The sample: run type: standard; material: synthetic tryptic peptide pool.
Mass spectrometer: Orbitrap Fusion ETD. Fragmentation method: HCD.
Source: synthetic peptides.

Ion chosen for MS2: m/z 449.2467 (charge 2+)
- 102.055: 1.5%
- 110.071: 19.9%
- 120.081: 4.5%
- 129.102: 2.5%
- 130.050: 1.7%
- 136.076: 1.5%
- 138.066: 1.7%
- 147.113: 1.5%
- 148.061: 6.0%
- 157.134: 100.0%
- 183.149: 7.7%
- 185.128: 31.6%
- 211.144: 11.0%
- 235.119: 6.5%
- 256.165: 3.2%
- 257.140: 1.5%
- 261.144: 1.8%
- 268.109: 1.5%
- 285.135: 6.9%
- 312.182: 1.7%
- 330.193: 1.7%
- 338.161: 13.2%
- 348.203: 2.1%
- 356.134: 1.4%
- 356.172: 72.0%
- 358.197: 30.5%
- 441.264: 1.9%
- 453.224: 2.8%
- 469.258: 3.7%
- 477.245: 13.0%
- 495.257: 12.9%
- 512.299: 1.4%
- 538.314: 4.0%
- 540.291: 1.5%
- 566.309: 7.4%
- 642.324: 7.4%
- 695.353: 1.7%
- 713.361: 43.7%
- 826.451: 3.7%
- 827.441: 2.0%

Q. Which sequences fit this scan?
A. ALAFHPIE
Certainty: 0.99

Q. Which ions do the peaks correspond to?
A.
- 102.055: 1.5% [imm. E]
- 110.071: 19.9% [imm. H]
- 120.081: 4.5% [imm. F]
- 129.102: 2.5% [none]
- 130.050: 1.7% [y1-H2O]
- 136.076: 1.5% [none]
- 138.066: 1.7% [none]
- 147.113: 1.5% [none]
- 148.061: 6.0% [y1]
- 157.134: 100.0% [a2]
- 183.149: 7.7% [internal PI-CO]
- 185.128: 31.6% [b2]
- 211.144: 11.0% [internal PI]
- 235.119: 6.5% [internal HP]
- 256.165: 3.2% [b3]
- 257.140: 1.5% [internal FH-CO]
- 261.144: 1.8% [y2]
- 268.109: 1.5% [none]
- 285.135: 6.9% [internal FH]
- 312.182: 1.7% [none]
- 330.193: 1.7% [none]
- 338.161: 13.2% [none]
- 348.203: 2.1% [internal HPI]
- 356.134: 1.4% [none]
- 356.172: 72.0% [internal AFH]
- 358.197: 30.5% [y3]
- 441.264: 1.9% [none]
- 453.224: 2.8% [internal AFHP]
- 469.258: 3.7% [internal LAFH]
- 477.245: 13.0% [y4-H2O]
- 495.257: 12.9% [y4]
- 512.299: 1.4% [a5]
- 538.314: 4.0% [none]
- 540.291: 1.5% [b5]
- 566.309: 7.4% [none]
- 642.324: 7.4% [y5]
- 695.353: 1.7% [y6-H2O]
- 713.361: 43.7% [y6]
- 826.451: 3.7% [y7]
- 827.441: 2.0% [y7 13C]

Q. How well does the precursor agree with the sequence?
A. +3.6 ppm, based on a calculated m/z of 449.2451.

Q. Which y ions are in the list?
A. y1, y2, y3, y4, y5, y6 and y7.

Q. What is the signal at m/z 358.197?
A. mz=358.197; ion=y3; description=the last 3 residues (PIE), charge 1+

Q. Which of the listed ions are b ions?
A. b2, b3 and b5.